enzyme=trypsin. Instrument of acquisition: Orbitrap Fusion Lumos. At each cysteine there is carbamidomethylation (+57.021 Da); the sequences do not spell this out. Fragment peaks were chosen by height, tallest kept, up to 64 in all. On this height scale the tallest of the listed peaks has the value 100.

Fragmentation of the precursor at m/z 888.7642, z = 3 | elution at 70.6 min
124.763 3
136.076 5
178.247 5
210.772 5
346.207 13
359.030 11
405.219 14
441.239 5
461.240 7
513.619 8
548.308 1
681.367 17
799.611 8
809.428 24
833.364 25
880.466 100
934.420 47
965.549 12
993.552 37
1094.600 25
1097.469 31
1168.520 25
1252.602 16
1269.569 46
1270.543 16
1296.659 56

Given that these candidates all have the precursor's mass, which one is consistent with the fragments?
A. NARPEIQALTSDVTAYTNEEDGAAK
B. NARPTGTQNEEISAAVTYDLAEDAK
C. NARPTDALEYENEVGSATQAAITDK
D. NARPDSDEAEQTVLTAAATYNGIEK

Option A. How many b and y ions does each candidate match? 14 for A, 0 for B, 0 for C and 0 for D.

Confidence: 99%
Fragment assignments:
m/z 136.076: Imm-Y
m/z 346.207: y4
m/z 405.219: b7^2+
m/z 461.240: y5
m/z 681.367: b6
m/z 809.428: b7
m/z 833.364: y8
m/z 880.466: b8
m/z 934.420: y9
m/z 993.552: b9
m/z 1094.600: b10
m/z 1097.469: y10
m/z 1168.520: y11
m/z 1269.569: y12
m/z 1296.659: b12